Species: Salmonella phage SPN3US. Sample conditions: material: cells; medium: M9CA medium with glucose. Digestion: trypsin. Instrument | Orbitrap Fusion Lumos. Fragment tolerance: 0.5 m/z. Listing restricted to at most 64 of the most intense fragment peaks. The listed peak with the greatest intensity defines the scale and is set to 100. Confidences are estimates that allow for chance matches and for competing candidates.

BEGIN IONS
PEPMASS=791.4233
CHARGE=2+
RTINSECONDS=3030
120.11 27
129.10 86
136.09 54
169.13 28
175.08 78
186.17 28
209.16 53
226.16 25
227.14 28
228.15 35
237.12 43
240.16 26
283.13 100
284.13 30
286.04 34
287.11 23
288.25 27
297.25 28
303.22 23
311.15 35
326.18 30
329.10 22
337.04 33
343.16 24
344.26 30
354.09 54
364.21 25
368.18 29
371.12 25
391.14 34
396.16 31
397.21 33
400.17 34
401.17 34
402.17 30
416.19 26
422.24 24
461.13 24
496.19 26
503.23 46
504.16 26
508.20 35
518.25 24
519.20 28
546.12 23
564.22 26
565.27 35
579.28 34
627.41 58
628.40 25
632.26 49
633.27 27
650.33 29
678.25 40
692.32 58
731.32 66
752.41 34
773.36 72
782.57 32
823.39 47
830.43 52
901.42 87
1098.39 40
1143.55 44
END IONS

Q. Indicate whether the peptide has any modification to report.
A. The answer is yes: carbamidomethylation on K5.

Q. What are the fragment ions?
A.
  175.08 y(1) +R
  303.22 y(2) +Q
  416.19 y(3) +I
  503.23 y(4) +S
  632.26 y(5) +E
  731.32 y(6) +V
  830.43 y(7) +V
  901.42 y(8) +A
  1143.55 y(10) +GK(cam)
  311.15 b(2) +YF
  496.19 b(4) +QG
  752.41 b(6) +K(cam)A
  422.24 b(3)-NH3
  283.13 a(2)
  782.57 prec-H2O++
  120.11 imm F

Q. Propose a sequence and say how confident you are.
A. YFQGK(cam)AVVESIQR (0.90)

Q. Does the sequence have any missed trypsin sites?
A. Missed cleavages: none.

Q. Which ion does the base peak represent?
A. m/z 283.13 is identified as a(2), representing the first 2 residues (YF), charge 1+, minus CO.